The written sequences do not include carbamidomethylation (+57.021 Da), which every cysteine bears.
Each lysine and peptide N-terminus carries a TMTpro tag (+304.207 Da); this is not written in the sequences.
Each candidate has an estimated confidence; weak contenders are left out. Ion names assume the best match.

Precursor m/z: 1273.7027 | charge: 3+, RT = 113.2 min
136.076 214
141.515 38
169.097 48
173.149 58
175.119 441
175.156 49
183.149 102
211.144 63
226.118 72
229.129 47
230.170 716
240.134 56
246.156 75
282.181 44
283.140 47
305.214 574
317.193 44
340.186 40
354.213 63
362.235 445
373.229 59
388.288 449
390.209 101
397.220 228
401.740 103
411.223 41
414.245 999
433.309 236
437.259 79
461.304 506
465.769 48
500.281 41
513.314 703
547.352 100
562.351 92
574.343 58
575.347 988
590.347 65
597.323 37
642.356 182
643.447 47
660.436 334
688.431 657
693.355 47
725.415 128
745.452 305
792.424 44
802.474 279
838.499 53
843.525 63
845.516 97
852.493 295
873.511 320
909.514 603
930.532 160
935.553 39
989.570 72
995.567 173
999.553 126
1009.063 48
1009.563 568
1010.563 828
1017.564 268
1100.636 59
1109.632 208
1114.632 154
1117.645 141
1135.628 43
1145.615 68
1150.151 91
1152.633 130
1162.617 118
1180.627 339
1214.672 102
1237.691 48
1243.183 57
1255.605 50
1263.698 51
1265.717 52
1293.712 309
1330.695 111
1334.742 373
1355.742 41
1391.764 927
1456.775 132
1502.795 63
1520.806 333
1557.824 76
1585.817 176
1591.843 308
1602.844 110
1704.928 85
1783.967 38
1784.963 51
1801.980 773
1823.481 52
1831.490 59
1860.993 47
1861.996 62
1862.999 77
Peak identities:
136.08	Y immonium
169.10	internal-PA
175.12	y1
183.15	internal-PL-CO
211.14	internal-PL
226.12	internal-PQ
229.13	y2-NH3
240.13	internal-PAA
246.16	y2
282.18	internal-PLA
283.14	internal-GPQ
305.21	tag ion
317.19	y3
340.19	internal-PIE
362.24	b1
397.22	y4-NH3
411.22	internal-PLAE
414.25	y4
433.31	a2
461.30	b2
513.31	y5
547.35	a3
562.35	internal-EK
575.35	b3
642.36	y6
643.45	internal-KPL
660.44	a4
688.43	b4
725.42	internal-YEK
745.45	b5
802.47	b6
838.50	internal-IYEK
845.52	a7
852.49	y8
873.51	b7
909.51	y9
930.53	b8
989.57	a9
999.55	b9-H2O
1009.56	b14 2+
1010.56	y10
1017.56	b9
1109.63	y11
1114.63	b16 2+
1117.65	y19 2+
1150.15	b17 2+
1152.63	a10
1162.62	b10-H2O
1180.63	b10
1214.67	b18 2+
1237.69	y12
1243.18	b19 2+
1263.70	y21 2+
1265.72	a11
1293.71	b11
1334.74	y13
1355.74	b21 2+
1391.76	y14
1456.78	b12
1502.80	y15-H2O
1520.81	y15
1557.82	y28-NH3 2+
1585.82	b13
1591.84	y16
1704.93	y17
1783.97	y18-H2O
1784.96	y18-NH3
1801.98	y18
Best hit: GVNIGGAGSYIYEKPLAEGPQVTGPIEVPAAR - high
PTMs: only the fixed ones
Formula: C160[13C]14H278N40[15N]4O51
Calculated monoisotopic mass: 3818.0864 Da
Error: -0.0 ppm
Intensity explained: 84%
Source protein: Cysteine-rich protein 2 (CRIP2, P52943)
Protein positions: 66-97
Taxon: Homo sapiens
Measured neutral mass: 3818.086 Da

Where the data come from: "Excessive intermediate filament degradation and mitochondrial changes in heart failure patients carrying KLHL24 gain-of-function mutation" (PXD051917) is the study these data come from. Material from Homo sapiens was analysed. Proteins were cut into peptides with trypsin. The measurements used Orbitrap Exploris 480 as the mass spectrometer and HCD for fragmentation.